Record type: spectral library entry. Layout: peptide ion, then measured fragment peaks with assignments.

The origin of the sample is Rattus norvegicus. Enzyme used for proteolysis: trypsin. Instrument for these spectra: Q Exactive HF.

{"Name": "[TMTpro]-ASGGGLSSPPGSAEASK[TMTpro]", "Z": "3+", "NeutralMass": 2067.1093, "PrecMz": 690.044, "m_z": [1147.627, 634.348, 921.496, 1050.574, 903.485, 834.463, 747.432, 538.352, 609.389, 738.431, 816.453, 451.320, 893.502, 809.468, 953.522, 323.225, 885.474, 1129.616, 987.490, 110.071, 539.246, 577.326, 339.166, 376.251, 991.504, 252.134, 1032.563, 896.501, 719.437, 305.214, 875.492, 230.170, 806.468, 463.283, 392.193, 610.283, 410.203, 1507.941, 321.156, 233.180], "height": [1.00, 0.53, 0.47, 0.47, 0.46, 0.34, 0.32, 0.29, 0.28, 0.21, 0.19, 0.16, 0.16, 0.15, 0.11, 0.11, 0.11, 0.10, 0.10, 0.09, 0.09, 0.08, 0.08, 0.08, 0.08, 0.07, 0.07, 0.07, 0.07, 0.06, 0.05, 0.05, 0.05, 0.05, 0.04, 0.04, 0.04, 0.04, 0.04, 0.04], "label": ["y9", "b5", "b8", "y8", "b8-18", "b7", "b6", "y2", "y3", "y4", "b7-18", "y1", "a8", "y5", "y7", "", "", "y9-18", "", "", "internal PPGSAE", "b4", "internal SPPG", "b1", "", "internal PPG", "y8-18", "y6", "a6", "tag ion", "", "", "a7", "b2", "", "", "internal PPGSA", "", "", ""]}
Match probability: 0.99

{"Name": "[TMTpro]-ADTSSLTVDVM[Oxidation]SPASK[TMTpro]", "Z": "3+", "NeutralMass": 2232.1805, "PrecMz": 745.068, "m_z": [706.441, 451.319, 962.510, 766.389, 793.473, 538.352, 879.473, 748.379, 1194.616, 609.389, 861.463, 980.521, 679.358, 1061.579, 230.170, 490.764, 598.388, 876.510, 305.214, 1176.604, 940.509, 316.150, 491.279, 730.368, 592.326, 233.180, 1079.590, 661.347, 388.288, 1293.685, 851.478, 688.431, 141.102, 173.128, 362.138, 169.097, 1033.583, 775.463, 166.086, 727.446], "height": [1.00, 0.79, 0.60, 0.49, 0.42, 0.41, 0.37, 0.37, 0.35, 0.24, 0.22, 0.21, 0.21, 0.21, 0.16, 0.15, 0.14, 0.13, 0.13, 0.12, 0.12, 0.11, 0.10, 0.10, 0.10, 0.08, 0.08, 0.08, 0.07, 0.07, 0.07, 0.06, 0.06, 0.06, 0.05, 0.05, 0.05, 0.05, 0.05, 0.05], "label": ["y4", "y1", "b7-18", "b5", "y5", "y2", "b6", "b5-18", "b9", "y3", "b6-18", "b7", "b4", "b8-18", "", "", "", "y6-64", "tag ion", "b9-18", "y6", "internal TVD", "b2", "", "b3", "", "b8", "b4-18", "", "b10", "a6", "y4-18", "internal PA-28", "", "internal DVM[Oxidation]", "internal PA", "", "y5-18", "", ""]}
Match probability: 0.99

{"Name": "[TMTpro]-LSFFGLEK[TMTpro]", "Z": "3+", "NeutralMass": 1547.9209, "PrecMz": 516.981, "m_z": [120.081, 652.398, 856.488, 580.362, 451.320, 505.330, 562.351, 418.298, 624.404, 799.467, 143.118, 750.467, 634.388, 487.320, 305.214, 771.472, 693.447, 390.303, 171.113, 230.170, 388.288, 215.139, 226.163, 606.393, 233.180, 205.097, 547.340, 855.485, 651.394, 243.134, 579.360, 828.493, 194.647, 477.335, 732.456, 941.577, 969.572, 504.325, 450.317, 232.177], "height": [1.00, 0.62, 0.59, 0.53, 0.48, 0.33, 0.20, 0.17, 0.17, 0.16, 0.16, 0.15, 0.14, 0.11, 0.09, 0.08, 0.05, 0.05, 0.04, 0.04, 0.03, 0.03, 0.03, 0.03, 0.03, 0.02, 0.02, 0.02, 0.02, 0.02, 0.02, 0.02, 0.02, 0.02, 0.02, 0.02, 0.02, 0.02, 0.02, 0.01], "label": ["F immonium", "b3", "b5", "y2", "y1", "b2", "y2-18", "b1", "a3", "b4", "internal GL-28", "y4", "b3-18", "b2-18", "tag ion", "a4", "y3", "a1", "internal GL", "", "", "internal LE-28", "y1^2", "", "", "internal FG", "", "", "", "internal LE", "", "a5", "", "a2", "y4-18", "a6", "b6", "", "", ""]}
Match probability: 0.99

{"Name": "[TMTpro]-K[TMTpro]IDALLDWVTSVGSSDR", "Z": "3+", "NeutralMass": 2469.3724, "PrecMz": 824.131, "m_z": [2312.250, 2470.376, 1377.858, 2309.240, 1093.527, 965.627, 808.379, 1149.748, 1505.758, 1208.553, 175.119, 907.447, 1036.664, 1262.832, 1321.638, 1563.938, 2157.128, 1220.734, 707.331, 2149.105, 2295.232, 1535.943, 1217.723, 1733.868, 2340.245, 1121.753, 805.491, 2239.210, 1663.006, 1620.785, 521.231, 737.516, 808.501, 1434.722, 989.614, 2292.224, 230.170, 2452.363, 620.299, 159.091], "height": [1.00, 0.93, 0.79, 0.65, 0.57, 0.43, 0.38, 0.35, 0.31, 0.28, 0.22, 0.22, 0.22, 0.18, 0.18, 0.16, 0.14, 0.14, 0.13, 0.12, 0.11, 0.11, 0.11, 0.10, 0.10, 0.10, 0.10, 0.10, 0.10, 0.09, 0.09, 0.09, 0.08, 0.08, 0.08, 0.07, 0.07, 0.06, 0.06, 0.05], "label": ["", "parent", "b7", "", "y10", "b3", "y8", "b5", "y14", "y11", "y1", "y9", "b4", "b6", "y12", "b8", "", "", "y7", "", "", "a8", "", "y16", "", "a5", "", "", "b9", "y15", "y5", "b1", "", "y13", "", "", "", "", "y6", "W immonium"]}
Match probability: 0.99